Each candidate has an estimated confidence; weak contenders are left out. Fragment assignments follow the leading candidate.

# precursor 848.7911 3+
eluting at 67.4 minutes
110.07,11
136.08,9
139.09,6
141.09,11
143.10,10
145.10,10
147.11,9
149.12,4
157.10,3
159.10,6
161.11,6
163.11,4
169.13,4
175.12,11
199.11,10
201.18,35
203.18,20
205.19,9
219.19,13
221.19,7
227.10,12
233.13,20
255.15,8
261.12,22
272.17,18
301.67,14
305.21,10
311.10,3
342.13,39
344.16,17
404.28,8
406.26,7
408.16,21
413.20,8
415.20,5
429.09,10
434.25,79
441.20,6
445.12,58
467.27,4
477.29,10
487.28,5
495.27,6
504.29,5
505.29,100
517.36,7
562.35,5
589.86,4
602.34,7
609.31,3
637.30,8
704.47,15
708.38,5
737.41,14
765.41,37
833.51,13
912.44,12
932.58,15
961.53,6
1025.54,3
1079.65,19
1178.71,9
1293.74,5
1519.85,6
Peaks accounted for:
175.12,y1
272.17,y2
704.47,y3
833.51,y4
932.58,y5
1079.65,y6
1178.71,y7
589.86,y7^2
1293.74,y8
1519.85,y10
434.25,b1
505.29,b2
602.34,b3
765.41,b4
912.44,b5
255.15,y2-NH3
487.28,b2-H2O
961.53,b6-CH4SO
406.26,a1
477.29,a2
737.41,a4
199.11,int. PE-CO
227.10,int. PE
233.13,int. PY-CO
261.12,int. PY
311.10,int. YM[Oxidation]
342.13,int. PED
408.16,int. PYM[Oxidation]
441.20,int. PEDV
562.35,int. EK[iTRAQ8plex]
136.08,immonium Y
305.21,whole tag
Shortlist:
#1 [iTRAQ8plex]-EAPYM[Oxidation]LPEDVFVEK[iTRAQ8plex]PR, 0.99
Chemical formula: C102[13C]14H182N26[15N]2O33S; Error: -1.6 ppm; Intensity explained: 63%; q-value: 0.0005; Observed mass: 2543.351 Da; Residues the ladder does not order: P7-E8

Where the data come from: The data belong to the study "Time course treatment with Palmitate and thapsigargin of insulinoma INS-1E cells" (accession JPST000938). Species sampled: Rattus rattus. Sample conditions: material: INS-1E insulinoma cells; strain: INS-1E. Digestion of the proteins employed trypsin. Instrument: LTQ Orbitrap Velos, HCD.